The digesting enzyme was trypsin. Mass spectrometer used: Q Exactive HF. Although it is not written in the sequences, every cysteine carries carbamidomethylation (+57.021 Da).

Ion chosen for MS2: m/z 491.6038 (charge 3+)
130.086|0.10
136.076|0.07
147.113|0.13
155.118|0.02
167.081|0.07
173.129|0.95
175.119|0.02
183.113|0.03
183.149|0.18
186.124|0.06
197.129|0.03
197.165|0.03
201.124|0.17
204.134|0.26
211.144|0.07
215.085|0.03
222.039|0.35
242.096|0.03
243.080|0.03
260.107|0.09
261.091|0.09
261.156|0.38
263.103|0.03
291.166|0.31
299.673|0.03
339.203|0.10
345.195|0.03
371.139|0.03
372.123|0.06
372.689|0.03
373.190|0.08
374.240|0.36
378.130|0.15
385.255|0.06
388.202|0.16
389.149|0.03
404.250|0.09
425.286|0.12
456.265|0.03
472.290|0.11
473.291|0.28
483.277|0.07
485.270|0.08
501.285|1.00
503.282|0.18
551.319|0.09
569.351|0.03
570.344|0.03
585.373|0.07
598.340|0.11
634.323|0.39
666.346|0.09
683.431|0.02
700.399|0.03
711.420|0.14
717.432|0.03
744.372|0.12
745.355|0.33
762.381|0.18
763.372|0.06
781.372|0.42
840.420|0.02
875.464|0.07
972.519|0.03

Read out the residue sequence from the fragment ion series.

Precursor m/z 491.6038 at 3+ works out to 1471.790 Da neutral mass.

For the y series, read from the C-terminus and start from water plus a proton (19.018):
y1 147.113: +128.095 = K
y2 204.134: +57.021 = G
y3 261.156: +57.022 = G
y4 374.240: +113.084 = L/I
y5 503.282: +129.042 = E
y6 634.323: +131.041 = M
y7 762.381: +128.058 = Q
y8 875.464: +113.083 = L/I
y9 972.519: +97.055 = P
Last y ion to whole peptide (MH+): 500.28 = a gap, left open

b series from the N-terminal end, starting value H+ (1.007):
b ion 388.202: +387.195 = a gap, left open
b ion 501.285: +113.083 = L/I
b ion 598.340: +97.055 = P
b ion 711.420: +113.080 = L/I

Combined: [387.195 Da]LPLQMELGGK. These steps give only the mass of each gap. I and L are not distinguished.

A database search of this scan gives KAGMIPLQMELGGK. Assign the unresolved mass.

KAGM weighs 387.194, for the gap of 387.195.
Total: 1471.789 Da calculated, 1471.790 Da from the precursor.

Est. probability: 0.99
What each peak is: 501.285 (b5); 634.323 (y6); 261.156 (y3); 374.240 (y4); 745.355 (y7-NH3); 473.291 (a5); 204.134 (y2); 503.282 (y5); 183.149 (internal IP-CO); 762.381 (y7); 388.202 (b4); 711.420 (b7); 147.113 (y1); 744.372 (y7-H2O); 598.340 (b6); 130.086 (y1-NH3); 339.203 (internal PLQ); 260.107 (internal QM); 261.091 (internal ME); 485.270 (y5-H2O); 373.190 (internal LQM); 211.144 (internal IP); 875.464 (y8); 483.277 (b5-H2O); 186.124 (y2-H2O); 372.689 (y7-H2O++); 243.080 (internal ME-H2O); 299.673 (b6++); 389.149 (internal QME); 371.139 (internal QME-H2O); 183.113 (b2-NH3); 570.344 (a6); 972.519 (y9); 683.431 (a7)
Looks chimeric with: SLDDFLSGK, charge 2, m/z 491.25; its peaks: 201.124 (b2); 291.166 (y3); 404.250 (y4); 551.319 (y5); 666.346 (y6); 781.372 (y7)